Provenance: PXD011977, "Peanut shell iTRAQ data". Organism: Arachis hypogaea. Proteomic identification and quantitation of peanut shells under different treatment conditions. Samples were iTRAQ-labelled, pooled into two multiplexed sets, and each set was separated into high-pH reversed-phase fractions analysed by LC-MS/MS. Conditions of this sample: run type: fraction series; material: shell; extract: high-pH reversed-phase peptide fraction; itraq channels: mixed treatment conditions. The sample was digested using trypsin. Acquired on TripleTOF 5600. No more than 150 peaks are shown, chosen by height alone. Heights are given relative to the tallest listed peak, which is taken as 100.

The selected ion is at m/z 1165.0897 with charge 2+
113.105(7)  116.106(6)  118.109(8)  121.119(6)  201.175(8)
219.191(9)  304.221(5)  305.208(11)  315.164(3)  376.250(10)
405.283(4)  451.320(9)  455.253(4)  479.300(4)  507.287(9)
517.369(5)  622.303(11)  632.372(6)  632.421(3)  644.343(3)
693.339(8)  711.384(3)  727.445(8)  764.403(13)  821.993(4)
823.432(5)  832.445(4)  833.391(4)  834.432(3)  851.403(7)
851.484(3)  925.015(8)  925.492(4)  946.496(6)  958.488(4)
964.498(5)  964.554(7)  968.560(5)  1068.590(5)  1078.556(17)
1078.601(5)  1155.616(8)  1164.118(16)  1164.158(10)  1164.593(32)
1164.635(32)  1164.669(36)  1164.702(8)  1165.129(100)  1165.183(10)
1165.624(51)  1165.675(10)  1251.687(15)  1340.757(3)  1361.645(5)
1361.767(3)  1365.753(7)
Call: (+304.21)-AMDAASINPGEQIFEK(+304.21) (confidence 90%)
Chemical formula: C88[13C]14H165N25[15N]2O32S | Calculated monoisotopic mass: 2328.2245 Da | Error: -25.6 ppm | Share of listed intensity explained: 22% | Bond coverage: 7 of 15 | Organism: Arachis hypogaea
What each peak is:
m/z 1078.556: b8
m/z 1251.687: y8
m/z 764.403: b5
m/z 376.250: b1
m/z 451.320: y1
m/z 507.287: b2
m/z 118.109: reporter ion
m/z 113.105: reporter ion
m/z 1365.753: y9
m/z 116.106: reporter ion
m/z 121.119: reporter ion
m/z 946.496: b7-H2O
m/z 964.498: b7
m/z 1361.645: b11
m/z 968.560: y5
m/z 479.300: a2
m/z 315.164: SIN internal